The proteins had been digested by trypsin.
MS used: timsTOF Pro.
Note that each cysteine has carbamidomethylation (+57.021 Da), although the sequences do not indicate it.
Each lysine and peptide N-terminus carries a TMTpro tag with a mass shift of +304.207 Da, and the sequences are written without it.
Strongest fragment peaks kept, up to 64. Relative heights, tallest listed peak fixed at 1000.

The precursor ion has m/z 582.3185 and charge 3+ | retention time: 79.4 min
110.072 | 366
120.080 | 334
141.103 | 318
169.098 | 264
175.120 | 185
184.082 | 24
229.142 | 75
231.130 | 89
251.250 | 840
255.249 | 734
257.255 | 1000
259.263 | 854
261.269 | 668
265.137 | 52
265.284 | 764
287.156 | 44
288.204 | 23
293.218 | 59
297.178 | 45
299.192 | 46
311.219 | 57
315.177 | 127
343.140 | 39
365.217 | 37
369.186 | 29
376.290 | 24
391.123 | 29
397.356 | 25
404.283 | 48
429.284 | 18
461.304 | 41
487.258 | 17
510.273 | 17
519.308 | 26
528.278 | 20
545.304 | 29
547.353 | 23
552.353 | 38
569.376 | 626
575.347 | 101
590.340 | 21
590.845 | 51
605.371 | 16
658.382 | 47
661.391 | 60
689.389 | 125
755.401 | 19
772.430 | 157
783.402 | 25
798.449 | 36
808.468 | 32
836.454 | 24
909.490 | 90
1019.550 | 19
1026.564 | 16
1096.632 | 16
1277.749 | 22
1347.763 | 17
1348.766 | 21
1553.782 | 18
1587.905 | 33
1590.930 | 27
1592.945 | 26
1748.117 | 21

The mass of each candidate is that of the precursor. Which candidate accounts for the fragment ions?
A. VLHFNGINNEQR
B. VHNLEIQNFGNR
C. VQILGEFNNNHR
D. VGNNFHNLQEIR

D, sequence VGNNFHNLQEIR. b and y ion matches: 2 for A, 2 for B, 2 for C and 12 for D.

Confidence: secure
Assignments:
- y1, 175.120
- y2, 288.204
- y4, 545.304
- y5, 658.382
- y6, 772.430
- y7, 909.490
- b1, 404.283
- b2, 461.304
- b3, 575.347
- b4, 689.389
- b5, 836.454
- b6²⁺, 487.258
- y4-NH3, 528.278
- y6-NH3, 755.401
- a1, 376.290
- a3, 547.353
- a4, 661.391
- a5, 808.468
- imm H, 110.072
- imm F, 120.080